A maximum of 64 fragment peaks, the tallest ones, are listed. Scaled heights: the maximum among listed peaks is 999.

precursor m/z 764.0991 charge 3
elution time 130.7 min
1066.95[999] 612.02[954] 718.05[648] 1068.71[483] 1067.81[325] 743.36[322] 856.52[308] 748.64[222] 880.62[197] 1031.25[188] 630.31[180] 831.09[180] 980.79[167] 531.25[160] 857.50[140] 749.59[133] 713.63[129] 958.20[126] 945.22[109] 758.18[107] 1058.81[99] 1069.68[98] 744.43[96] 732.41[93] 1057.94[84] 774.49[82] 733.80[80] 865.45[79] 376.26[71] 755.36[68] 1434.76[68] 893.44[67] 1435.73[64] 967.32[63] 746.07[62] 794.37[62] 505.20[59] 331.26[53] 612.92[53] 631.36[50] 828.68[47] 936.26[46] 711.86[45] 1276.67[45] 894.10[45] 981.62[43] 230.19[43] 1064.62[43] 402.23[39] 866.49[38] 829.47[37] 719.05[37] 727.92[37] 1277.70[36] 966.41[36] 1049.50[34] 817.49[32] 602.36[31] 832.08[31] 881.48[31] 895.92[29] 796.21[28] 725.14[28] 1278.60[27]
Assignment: [+229.1629]-TAEVLLPDK[+229.1629]AC[+57.0215]EEK[+229.1629]
Probability: 0.99
Also possible: none in contention
Mods: a TMT 6/10/11-plex tag on the N-terminus, a TMT 6/10/11-plex tag on K9, carbamidomethylation on C11 and a TMT 6/10/11-plex tag on K14; Elemental formula: C92[13C]12H175N20[15N]3O31S; Precursor error: -4.5 ppm; Bonds covered: 11 of 13; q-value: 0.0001; Neutral mass: 2289.275 Da; Peptide ends: one end was not made by the enzyme; Residues whose order the peaks leave open: P7-D8, C11-E12
Identified fragments: y1 +K[+229.1629] 376.26 | y2 +E 505.20 | y4 +C[+57.0215]E 794.37 | y5 +A 865.45 | y6++ +K[+229.1629] 612.02 | y8 +PD 1434.76 | y8++ 718.05 | y9++ +L 774.49 | y10++ +L 831.09 | y11++ +V 880.62 | y12++ +E 945.22 | y13++ +A 980.79 | b1 +[+229.1629]-T 331.26 | b2 +A 402.23 | b3 +E 531.25 | b4 +V 630.31 | b5 +L 743.36 | b6 +L 856.52 | b8 +PD 1068.71 | b9++ +K[+229.1629] 713.63 | b12++ +AC[+57.0215]E 893.44 | b13++ +E 958.20 | a4 602.36 | precursor-H2O+++ 758.18 | b4 M+1 631.36 | b5 M+1 744.43 | b6 M+1 857.50 | y5 M+1 866.49 | b8 M+1 1069.68 | y8 M+1 1435.73

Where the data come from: Sample organism: Rattus norvegicus. Rats were fed a choline-deficient L-amino acid-defined (CDAA) diet with cholesterol to induce NASH or a choline-supplemented (CSAA) control diet, and liver and plasma were profiled by TMT proteomics at 12 weeks to find fibrosis-predictive plasma biomarkers. Healthy and diseased animals were distributed equally across TMT plexes, and the results were integrated with liver RNA-Seq and histology. The sample: strain: Han Wistar (RjHan:WI); time: 12 weeks on diet; diet: CDAA and CSAA animals mixed in one TMT plex. The proteins had been digested by trypsin. The mass spectrometer used was Orbitrap Fusion Lumos, with CID as the fragmentation method. The fragment scans are low resolution (about ±0.5 m/z).